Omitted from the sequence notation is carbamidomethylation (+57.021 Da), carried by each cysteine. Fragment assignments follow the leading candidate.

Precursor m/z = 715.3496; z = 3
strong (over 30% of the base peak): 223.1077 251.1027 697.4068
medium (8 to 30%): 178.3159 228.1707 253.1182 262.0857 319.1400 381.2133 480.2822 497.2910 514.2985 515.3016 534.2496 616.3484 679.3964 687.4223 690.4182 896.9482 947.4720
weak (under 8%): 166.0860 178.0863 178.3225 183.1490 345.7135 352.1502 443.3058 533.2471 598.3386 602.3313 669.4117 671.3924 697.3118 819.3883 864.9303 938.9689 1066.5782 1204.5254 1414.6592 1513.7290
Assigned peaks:
166.0860 y1
253.1182 y2
381.2133 y3
480.2822 y4
690.4182 y6
345.7135 y6^2+
1066.5782 y10
896.9482 y16^2+
947.4720 y17^2+
251.1027 b2
352.1502 b3
223.1077 a2
228.1707 VK internal
262.0857 TC internal
Matches: {"SYTCEATHKTSTSPIVKSF": "90%"}
Modified residues: only the fixed ones | Elemental formula: C93H146N24O32S | Calculated monoisotopic mass: 2143.0256 Da | Error: +0.7 ppm | Matched intensity: 46% | Backbone bonds with an ion: 8 of 18 | Order taken from the database: S1-Y2, C4-K9, T10-S13, P14-I15

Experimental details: Biological source: Homo sapiens. Digestion enzyme: chymotrypsin. Dissociation method: HCD.